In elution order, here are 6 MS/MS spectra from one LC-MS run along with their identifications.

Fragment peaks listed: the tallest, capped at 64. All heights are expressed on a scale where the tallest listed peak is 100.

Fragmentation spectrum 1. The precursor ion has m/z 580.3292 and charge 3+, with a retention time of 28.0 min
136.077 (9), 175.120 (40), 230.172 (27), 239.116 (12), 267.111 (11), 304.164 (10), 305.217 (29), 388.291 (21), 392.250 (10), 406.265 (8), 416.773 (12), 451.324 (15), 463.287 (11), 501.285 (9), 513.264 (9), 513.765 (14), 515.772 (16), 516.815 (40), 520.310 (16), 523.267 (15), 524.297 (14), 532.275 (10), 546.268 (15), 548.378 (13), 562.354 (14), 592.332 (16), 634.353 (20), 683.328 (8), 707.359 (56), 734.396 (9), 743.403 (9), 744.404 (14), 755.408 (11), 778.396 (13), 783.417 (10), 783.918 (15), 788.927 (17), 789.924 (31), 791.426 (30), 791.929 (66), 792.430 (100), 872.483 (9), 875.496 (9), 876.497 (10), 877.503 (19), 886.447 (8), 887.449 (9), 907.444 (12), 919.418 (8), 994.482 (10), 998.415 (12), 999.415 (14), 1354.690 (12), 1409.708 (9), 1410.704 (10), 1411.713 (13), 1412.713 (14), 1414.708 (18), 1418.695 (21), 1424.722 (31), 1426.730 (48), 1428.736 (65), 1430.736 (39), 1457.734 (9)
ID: [TMTpro]-SAEDAERQK[TMTpro]P
Reliability: confident, 99%
Matched peaks:
548.38 y2
416.77 y4^2
516.82 y6^2
392.25 b1
463.29 b2
592.33 b3
707.36 b4
778.40 b5
907.44 b6
532.28 b7^2
523.27 b7-18^2
305.22 cleaved tag

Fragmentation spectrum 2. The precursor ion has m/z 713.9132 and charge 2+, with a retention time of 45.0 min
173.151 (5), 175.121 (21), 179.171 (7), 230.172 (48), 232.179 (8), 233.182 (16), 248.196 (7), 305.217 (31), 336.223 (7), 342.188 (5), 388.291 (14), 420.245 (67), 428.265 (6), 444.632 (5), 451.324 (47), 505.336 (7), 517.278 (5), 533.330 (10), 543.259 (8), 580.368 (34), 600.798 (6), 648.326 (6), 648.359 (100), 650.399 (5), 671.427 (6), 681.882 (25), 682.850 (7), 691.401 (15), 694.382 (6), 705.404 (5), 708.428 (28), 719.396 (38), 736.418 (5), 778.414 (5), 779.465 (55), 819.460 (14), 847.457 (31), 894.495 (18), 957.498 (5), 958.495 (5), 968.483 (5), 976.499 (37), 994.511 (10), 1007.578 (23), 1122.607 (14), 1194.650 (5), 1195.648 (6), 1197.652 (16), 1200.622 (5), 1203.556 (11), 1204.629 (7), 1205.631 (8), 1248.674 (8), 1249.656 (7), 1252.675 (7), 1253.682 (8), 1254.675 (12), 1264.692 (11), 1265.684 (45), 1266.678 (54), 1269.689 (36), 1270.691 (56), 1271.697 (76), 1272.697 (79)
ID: [TMTpro]-DLDAQEK[TMTpro]
Reliability: confident, 99%
Matched peaks:
451.32 y1
580.37 y2
708.43 y3
779.47 y4
894.50 y5
1007.58 y6
420.25 b1
533.33 b2
648.36 b3
719.40 b4
847.46 b5
976.50 b6
691.40 y3-17
958.50 b6-18
505.34 a2
819.46 a5
705.40 prec-17^2
305.22 cleaved tag

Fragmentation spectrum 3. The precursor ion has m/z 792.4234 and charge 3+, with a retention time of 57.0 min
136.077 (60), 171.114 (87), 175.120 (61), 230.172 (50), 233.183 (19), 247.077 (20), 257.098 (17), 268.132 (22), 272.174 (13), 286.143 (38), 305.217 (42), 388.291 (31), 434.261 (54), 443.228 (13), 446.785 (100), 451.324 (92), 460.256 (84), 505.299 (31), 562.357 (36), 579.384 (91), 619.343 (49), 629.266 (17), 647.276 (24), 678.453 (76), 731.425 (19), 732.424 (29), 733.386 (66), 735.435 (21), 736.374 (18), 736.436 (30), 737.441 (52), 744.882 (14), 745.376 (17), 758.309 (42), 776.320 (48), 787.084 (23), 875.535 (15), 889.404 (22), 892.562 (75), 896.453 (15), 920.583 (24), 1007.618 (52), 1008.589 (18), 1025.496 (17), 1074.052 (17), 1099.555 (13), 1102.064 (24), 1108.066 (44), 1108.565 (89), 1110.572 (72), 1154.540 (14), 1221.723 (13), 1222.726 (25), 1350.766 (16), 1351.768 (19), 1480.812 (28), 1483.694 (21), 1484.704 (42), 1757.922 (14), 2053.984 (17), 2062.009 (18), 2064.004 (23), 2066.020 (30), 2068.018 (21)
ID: [TMTpro]-EANNYEETLDK[TMTpro]PTSR
Reliability: confident, 99%
Matched peaks:
175.12 y1
460.26 y4
892.56 y5
446.79 y5^2
1221.72 y8
1350.77 y9
434.26 b1
505.30 b2
619.34 b3
733.39 b4
896.45 b5
1025.50 b6
1154.54 b7
1483.69 b10
443.23 y4-17
875.54 y5-17
268.13 int. PTS-18
286.14 int. PTS
136.08 immonium Y
305.22 cleaved tag
1351.77 y9+i

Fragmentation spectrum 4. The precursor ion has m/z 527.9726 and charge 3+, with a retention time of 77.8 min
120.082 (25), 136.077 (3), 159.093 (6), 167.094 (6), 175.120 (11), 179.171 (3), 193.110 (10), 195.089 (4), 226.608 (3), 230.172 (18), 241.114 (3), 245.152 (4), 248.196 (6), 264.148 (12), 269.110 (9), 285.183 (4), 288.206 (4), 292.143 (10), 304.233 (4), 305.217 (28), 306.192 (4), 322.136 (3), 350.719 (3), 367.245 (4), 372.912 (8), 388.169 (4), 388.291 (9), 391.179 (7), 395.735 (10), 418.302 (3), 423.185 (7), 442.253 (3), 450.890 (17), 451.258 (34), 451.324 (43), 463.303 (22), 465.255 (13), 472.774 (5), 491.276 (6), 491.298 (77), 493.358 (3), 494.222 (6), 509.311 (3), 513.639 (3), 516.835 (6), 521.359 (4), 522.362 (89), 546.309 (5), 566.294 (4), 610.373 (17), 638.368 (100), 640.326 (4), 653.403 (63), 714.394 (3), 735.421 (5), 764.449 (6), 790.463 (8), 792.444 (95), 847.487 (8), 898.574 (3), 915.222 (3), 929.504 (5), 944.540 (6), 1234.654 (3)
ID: [TMTpro]-WFPGHMAK[TMTpro]
Reliability: confident, 99%
Matched peaks:
451.32 y1
522.36 y2
653.40 y3
790.46 y4
395.74 y4^2
847.49 y5
944.54 y6
472.77 y6^2
546.31 y7^2
491.30 b1
638.37 b2
735.42 b3
792.44 b4
929.50 b5
465.26 b5^2
566.29 b7^2
463.30 a1
610.37 a2
764.45 a4
167.09 int. GH-28
195.09 int. GH
241.11 int. HM-28
269.11 int. HM
292.14 int. PGH
423.19 int. PGHM
494.22 int. PGHMA
120.08 immonium F
159.09 immonium W
305.22 cleaved tag

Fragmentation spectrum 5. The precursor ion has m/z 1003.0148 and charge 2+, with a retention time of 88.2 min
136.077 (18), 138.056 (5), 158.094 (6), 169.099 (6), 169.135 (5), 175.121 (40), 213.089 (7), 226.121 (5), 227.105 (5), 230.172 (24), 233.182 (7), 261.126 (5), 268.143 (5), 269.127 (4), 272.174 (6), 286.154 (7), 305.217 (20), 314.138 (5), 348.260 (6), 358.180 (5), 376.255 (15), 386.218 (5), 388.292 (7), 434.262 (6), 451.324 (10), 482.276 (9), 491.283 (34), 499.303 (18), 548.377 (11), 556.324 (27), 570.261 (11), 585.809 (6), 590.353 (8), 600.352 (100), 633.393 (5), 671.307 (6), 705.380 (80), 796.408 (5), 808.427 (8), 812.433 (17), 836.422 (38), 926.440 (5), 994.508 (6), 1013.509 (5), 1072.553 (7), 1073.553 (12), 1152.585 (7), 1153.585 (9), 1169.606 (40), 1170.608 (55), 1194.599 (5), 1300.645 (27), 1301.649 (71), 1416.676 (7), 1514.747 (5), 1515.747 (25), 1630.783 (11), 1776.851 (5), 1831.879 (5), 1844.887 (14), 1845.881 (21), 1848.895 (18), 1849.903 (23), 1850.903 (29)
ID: [TMTpro]-ADVDMPPYPDTPVQR
Reliability: confident, 99%
Matched peaks:
175.12 y1
499.30 y4
600.35 y5
812.43 y7
1072.55 y9
1169.61 y10
1300.65 y11
1514.75 y13
376.26 b1
491.28 b2
590.35 b3
705.38 b4
836.42 b5
158.09 y1-17
286.15 y2-17
482.28 y4-17
1152.59 y10-17
348.26 a1
808.43 a5
994.51 prec-17^2
213.09 int. PD
261.13 int. PY
314.14 int. PDT
358.18 int. PPY
570.26 int. PPYPD
671.31 int. PPYPDT
136.08 immonium Y
305.22 cleaved tag
1153.59 y10-17+i
1170.61 y10+i

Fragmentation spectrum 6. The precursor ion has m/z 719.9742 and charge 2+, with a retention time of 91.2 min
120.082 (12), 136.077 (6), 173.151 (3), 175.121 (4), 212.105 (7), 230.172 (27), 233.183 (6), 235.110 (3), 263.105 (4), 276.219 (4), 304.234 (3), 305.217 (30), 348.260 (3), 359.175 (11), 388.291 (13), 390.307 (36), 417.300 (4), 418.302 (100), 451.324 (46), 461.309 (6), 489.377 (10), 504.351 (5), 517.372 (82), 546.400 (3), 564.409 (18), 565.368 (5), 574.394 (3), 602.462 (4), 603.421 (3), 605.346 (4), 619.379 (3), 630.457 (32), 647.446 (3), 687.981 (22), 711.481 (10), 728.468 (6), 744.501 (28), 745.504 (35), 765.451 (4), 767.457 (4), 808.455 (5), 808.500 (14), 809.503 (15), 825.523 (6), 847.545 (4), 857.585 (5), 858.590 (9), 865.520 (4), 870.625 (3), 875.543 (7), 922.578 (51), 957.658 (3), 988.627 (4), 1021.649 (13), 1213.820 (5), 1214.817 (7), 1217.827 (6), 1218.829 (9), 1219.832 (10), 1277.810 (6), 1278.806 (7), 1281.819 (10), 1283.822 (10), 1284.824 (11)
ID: [TMTpro]-IVPNFIK[TMTpro]
Reliability: confident, 99%
Matched peaks:
451.32 y1
564.41 y2
711.48 y3
825.52 y4
922.58 y5
1021.65 y6
418.30 b1
517.37 b2
728.47 b4
875.54 b5
988.63 b6
546.40 y2-18
808.50 y4-17
390.31 a1
489.38 a2
847.55 a5
212.11 int. PN
359.18 int. PNF
120.08 immonium F
305.22 cleaved tag
809.50 y4-17+i

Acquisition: The sample was taken from Mus musculus. Sample details: run type: fraction series; material: neocortex; fraction: basic pH fraction 42. Digestion enzyme: trypsin. Instrument: Orbitrap Exploris 480, HCD.